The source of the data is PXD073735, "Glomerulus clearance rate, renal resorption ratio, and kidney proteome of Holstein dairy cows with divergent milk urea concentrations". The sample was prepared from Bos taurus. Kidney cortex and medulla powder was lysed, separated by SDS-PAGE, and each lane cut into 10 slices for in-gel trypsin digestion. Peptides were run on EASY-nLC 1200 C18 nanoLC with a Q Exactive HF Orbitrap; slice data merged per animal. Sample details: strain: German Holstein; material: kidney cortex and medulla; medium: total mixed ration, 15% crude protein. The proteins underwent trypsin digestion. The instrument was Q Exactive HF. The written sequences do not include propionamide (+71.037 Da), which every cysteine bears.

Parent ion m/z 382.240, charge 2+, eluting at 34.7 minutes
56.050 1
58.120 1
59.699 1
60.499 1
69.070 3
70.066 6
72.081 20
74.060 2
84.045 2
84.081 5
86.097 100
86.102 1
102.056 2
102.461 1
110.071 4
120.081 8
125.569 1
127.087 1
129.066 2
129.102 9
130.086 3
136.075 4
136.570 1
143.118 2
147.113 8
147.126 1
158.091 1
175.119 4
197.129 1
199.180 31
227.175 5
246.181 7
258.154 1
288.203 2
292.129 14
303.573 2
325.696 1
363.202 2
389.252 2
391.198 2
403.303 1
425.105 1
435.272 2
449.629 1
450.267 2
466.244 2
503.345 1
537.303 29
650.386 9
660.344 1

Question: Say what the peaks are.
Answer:
- immonium L/I, 86.097
- a2, 199.180
- y5, 537.303
- immonium V, 72.081
- internal SGF, 292.129
- y6, 650.386
- y1-18, 129.102
- y1, 147.113
- immonium F, 120.081
- y2, 246.181
- immonium K-17, 84.081
- b2, 227.175
- y1-17, 130.086
- internal SGFV, 391.198
- y4, 450.267
- y6(2+), 325.696

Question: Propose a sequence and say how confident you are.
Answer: IISGFVK
P(correct): 98%